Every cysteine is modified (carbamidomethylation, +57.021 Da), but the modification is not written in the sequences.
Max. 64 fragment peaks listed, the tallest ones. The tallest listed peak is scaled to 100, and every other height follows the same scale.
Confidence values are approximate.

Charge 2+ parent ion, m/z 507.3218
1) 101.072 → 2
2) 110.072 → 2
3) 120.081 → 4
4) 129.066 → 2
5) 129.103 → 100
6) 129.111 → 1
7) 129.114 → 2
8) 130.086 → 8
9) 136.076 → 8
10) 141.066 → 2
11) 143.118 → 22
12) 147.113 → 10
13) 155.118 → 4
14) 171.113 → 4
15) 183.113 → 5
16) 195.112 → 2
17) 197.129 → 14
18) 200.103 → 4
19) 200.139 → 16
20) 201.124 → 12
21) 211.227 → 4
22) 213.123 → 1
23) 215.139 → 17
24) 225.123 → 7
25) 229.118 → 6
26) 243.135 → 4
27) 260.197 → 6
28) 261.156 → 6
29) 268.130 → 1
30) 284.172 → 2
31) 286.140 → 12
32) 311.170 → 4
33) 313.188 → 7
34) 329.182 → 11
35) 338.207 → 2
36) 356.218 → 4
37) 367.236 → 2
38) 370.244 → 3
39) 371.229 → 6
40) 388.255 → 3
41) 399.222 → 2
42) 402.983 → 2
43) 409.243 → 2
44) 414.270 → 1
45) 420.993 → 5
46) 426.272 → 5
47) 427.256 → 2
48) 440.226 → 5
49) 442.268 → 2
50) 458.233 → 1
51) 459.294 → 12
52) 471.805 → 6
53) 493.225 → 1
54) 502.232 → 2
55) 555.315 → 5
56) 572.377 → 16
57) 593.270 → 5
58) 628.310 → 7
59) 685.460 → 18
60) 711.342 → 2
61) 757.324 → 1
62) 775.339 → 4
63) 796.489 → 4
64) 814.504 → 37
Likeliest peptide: AKEILAQIK
Estimated probability: 0.99
Modified residues: none; Formula: C46H84N12O13; Calculated mass: 1012.6281 Da; Intensity explained: 61%; Bond coverage: 8 of 8; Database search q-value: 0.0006; Source protein: Peptidyl-prolyl isomerase (CD630_13570, Q18BM5); Position in protein: 129-137; Organism: Clostridioides difficile; Neutral mass: 1012.629 Da; Order not shown by the fragments: none
Marked peaks: 147.113 -> y1+ | 260.197 -> y2+ | 388.255 -> y3+ | 459.294 -> y4+ | 572.377 -> y5+ | 685.460 -> y6+ | 814.504 -> y7+ | 471.805 -> y8++ | 200.139 -> b2+ | 329.182 -> b3+ | 442.268 -> b4+ | 129.103 -> y1-H2O+ | 130.086 -> y1-NH3+ | 370.244 -> y3-H2O+ | 371.229 -> y3-NH3+ | 796.489 -> y7-H2O+ | 183.113 -> b2-NH3+ | 311.170 -> b3-H2O+ | 213.123 -> b4-NH3++ | 414.270 -> a4+ | 313.188 -> internal LAQ | 338.207 -> internal EIL-H2O | 356.218 -> internal EIL | 426.272 -> internal ILAQ | 427.256 -> internal EILA | 101.072 -> imm. Q

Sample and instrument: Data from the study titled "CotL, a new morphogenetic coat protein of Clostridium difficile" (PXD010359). The material is from Clostridioides difficile 630. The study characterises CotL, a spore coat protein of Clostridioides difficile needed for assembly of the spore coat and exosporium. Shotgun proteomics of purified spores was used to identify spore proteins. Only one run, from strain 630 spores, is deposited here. Conditions of this sample: strain: 630; material: spores; extract: total spore proteins, urea 8 M. Protease: trypsin. Mass spectrometer Q Exactive HF, fragmentation HCD.